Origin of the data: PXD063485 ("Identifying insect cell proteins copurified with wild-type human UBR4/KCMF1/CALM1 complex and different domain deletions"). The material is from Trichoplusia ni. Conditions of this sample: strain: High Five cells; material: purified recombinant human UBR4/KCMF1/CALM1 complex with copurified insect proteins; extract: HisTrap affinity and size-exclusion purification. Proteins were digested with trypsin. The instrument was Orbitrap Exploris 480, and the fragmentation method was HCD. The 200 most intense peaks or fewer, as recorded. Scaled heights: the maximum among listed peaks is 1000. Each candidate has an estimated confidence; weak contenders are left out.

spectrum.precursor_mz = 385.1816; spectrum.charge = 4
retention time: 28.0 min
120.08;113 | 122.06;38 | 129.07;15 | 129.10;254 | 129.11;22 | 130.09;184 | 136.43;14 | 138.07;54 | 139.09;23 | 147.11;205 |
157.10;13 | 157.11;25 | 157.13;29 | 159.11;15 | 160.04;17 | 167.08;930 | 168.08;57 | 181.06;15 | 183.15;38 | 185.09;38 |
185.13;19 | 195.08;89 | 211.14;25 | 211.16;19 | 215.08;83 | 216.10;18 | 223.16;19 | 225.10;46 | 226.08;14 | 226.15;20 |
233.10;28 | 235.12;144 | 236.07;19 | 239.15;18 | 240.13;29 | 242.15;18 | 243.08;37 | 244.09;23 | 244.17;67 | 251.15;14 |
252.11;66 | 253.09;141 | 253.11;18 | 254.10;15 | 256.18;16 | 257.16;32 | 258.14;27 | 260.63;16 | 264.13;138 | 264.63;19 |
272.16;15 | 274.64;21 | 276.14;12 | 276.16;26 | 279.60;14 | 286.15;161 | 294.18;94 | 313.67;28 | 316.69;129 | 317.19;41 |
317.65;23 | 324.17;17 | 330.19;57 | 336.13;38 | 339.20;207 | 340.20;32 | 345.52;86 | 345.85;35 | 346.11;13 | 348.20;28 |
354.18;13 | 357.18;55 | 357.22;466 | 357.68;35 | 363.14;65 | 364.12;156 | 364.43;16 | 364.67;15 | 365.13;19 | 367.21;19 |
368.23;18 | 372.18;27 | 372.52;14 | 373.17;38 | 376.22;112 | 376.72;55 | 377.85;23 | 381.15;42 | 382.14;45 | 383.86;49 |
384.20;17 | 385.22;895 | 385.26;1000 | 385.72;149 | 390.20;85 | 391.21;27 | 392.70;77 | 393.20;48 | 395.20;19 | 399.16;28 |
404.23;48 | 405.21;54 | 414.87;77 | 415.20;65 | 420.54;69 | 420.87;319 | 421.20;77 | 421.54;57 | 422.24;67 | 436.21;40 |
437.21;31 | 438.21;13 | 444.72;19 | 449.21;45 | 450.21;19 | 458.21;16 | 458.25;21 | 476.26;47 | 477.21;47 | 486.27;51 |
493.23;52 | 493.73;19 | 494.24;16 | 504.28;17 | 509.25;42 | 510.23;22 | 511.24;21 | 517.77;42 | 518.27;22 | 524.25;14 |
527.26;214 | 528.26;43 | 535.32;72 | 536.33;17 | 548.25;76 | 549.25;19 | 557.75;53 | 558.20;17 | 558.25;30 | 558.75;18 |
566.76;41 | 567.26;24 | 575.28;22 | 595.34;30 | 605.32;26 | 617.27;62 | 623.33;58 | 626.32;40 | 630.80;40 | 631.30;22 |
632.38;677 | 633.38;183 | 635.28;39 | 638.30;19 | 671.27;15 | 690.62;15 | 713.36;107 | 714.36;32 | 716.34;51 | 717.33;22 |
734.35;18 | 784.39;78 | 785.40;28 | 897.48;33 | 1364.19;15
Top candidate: EMQDHLASVHNEK
Estimated confidence: 99%
Mods: none
Chemical formula: C63H100N20O23S
Explained intensity: 20%
Species: Trichoplusia ni
Observed mass: 1536.697 Da
Order taken from the database: E1-Q3
Fragment ions: 129.10 y1-H2O; 527.26 y4; 147.11 y1; 130.09 y1-NH3; 264.13 y4++; 713.36 y6; 345.52 y9+++; 390.20 y3; 784.39 y7; 392.70 y7++; 357.18 y6++; 393.20 y7++ isotope; 528.26 y4 isotope; 381.15 int QDH; 509.25 y4-H2O; 517.77 y9++; 626.32 y5; 630.80 y11-NH3++; 373.17 y3-NH3; 243.08 b2-H2O; 345.85 y9+++ isotope; 357.68 y6++ isotope; 897.48 y8; 714.36 y6 isotope; 437.21 int DHLA; 785.40 y7 isotope; 313.67 y5++; 233.10 a2; 258.14 y2-H2O; 276.16 y2; 631.30 y11-NH3++ isotope; 510.23 y4-NH3; 518.27 y9++ isotope; 575.28 y10++; 395.20 int ASVH; 264.63 y4++ isotope; 324.17 int SVH; 494.24 int QDHL; 272.16 int LAS; 438.21 int SVHN